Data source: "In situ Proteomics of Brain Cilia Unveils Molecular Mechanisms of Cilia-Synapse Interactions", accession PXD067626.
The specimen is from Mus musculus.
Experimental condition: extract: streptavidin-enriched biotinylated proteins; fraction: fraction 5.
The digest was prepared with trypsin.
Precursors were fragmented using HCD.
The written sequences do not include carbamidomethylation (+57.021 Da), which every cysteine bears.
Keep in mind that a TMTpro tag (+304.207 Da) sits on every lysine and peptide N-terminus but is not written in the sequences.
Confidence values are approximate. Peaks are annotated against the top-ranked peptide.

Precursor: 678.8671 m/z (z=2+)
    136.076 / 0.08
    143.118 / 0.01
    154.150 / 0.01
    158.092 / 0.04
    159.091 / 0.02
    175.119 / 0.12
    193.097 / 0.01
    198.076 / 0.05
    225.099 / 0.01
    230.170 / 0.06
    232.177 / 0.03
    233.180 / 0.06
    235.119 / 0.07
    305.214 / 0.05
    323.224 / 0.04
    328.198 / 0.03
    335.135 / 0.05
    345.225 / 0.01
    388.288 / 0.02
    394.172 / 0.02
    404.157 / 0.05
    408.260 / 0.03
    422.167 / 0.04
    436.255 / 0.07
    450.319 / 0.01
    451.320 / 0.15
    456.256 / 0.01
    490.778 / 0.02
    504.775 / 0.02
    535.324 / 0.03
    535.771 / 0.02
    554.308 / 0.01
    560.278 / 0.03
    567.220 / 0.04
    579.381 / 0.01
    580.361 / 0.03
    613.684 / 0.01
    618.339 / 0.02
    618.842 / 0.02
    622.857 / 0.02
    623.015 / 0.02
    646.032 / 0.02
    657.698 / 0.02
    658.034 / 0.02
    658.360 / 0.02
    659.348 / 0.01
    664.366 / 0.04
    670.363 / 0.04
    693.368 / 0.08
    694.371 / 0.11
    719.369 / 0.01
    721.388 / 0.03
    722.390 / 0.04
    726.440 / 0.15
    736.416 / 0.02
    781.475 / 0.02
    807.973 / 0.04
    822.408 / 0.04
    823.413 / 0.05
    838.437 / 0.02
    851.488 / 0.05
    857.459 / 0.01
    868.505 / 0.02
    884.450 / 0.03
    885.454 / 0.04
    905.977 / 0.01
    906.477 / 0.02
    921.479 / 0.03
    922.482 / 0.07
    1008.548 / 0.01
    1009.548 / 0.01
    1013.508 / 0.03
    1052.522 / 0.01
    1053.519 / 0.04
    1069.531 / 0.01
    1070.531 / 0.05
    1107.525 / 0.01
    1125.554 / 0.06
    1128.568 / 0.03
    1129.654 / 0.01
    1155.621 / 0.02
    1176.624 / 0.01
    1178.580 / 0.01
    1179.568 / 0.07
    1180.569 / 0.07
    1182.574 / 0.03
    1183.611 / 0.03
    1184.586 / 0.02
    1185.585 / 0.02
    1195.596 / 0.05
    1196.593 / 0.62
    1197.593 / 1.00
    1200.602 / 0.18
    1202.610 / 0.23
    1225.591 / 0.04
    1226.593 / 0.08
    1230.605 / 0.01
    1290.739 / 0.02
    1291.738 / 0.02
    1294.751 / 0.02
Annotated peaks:
ion	m/z
y1	175.12
y3	345.23
y6	693.37
y7	822.41
y8	921.48
b1	436.26
b2	535.32
b3	664.37
b4	721.39
b5	884.45
b7	1069.53
y1-17	158.09
y3-17	328.20
y4-17	456.26
a1	408.26
immonium Y	136.08
whole tag	305.21
Putative peptide: MVEGYQGLR
Confidence in the match: 0.90
Modifications: only the fixed ones
Elemental formula: C53[13C]7H98N14[15N]2O17S
Monoisotopic mass: 1355.7192 Da
Precursor error: +0.3 ppm
Explained intensity: 14%
Backbone bonds with an ion: 8 of 8
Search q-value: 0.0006
Protein: Plectin (Plec, Q9QXS1)
Protein's organism: Mus musculus